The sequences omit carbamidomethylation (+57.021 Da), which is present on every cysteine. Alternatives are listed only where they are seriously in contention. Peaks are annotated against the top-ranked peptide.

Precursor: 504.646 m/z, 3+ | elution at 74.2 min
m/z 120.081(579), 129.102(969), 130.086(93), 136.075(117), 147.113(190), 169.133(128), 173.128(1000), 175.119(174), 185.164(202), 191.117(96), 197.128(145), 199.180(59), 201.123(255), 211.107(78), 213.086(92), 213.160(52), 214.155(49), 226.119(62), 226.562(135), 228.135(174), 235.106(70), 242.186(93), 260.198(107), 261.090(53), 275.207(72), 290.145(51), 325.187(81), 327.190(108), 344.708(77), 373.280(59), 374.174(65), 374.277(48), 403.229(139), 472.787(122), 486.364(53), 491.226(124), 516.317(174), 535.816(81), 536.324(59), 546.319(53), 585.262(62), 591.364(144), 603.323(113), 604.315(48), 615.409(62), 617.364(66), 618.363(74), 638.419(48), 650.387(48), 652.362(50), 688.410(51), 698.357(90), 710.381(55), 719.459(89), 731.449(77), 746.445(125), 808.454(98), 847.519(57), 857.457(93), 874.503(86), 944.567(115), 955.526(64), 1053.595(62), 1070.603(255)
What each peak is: y1-H2O+ at 129.102; y1-NH3+ at 130.086; y1+ at 147.113; a2+ at 173.128; b2+ at 201.123; y2-H2O+ at 242.186; y2+ at 260.198; PVQ internal at 325.187; y3+ at 373.280; MEI internal at 374.174; y4+ at 486.364; y9++ at 535.816; y5+ at 615.409; b6+ at 638.419; PVQMEI internal at 698.357; y6+ at 746.445; y7+ at 874.503; y9-NH3+ at 1053.595
Putative peptide: SLLKPVQMEIILK [very high]
Modified residues: none
Chemical formula: C70H126N16O18S
Monoisotopic mass: 1510.9157 Da
Explained intensity: 42%
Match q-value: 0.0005
Protein's organism: Fervidobacterium pennivorans
Order not fixed by the main ion series: S1-L2, L3-K4, P5-V6
Likely interfering peptide: VQLVDFGTFEVKK, charge 3, m/z 503.95; its peaks: b2+ at 228.135; y2+ at 275.207; y3+ at 374.277; y5+ at 650.387; y7+ at 808.454; y8+ at 955.526

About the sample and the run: The sample was sourced from Fervidobacterium pennivorans DSM 9078. The study asks which enzymes the thermophilic anaerobe Fervidobacterium pennivorans DSM 9078 uses to degrade chicken feather keratin. Cells were grown with feather or glucose as the sole carbon source, and both the cellular proteome and the exoproteome were analysed by label-free shotgun proteomics. Conditions of this sample: strain: DSM 9078; genome: CP003260. The peptides result from digestion with trypsin. The instrument was Orbitrap Exploris 480.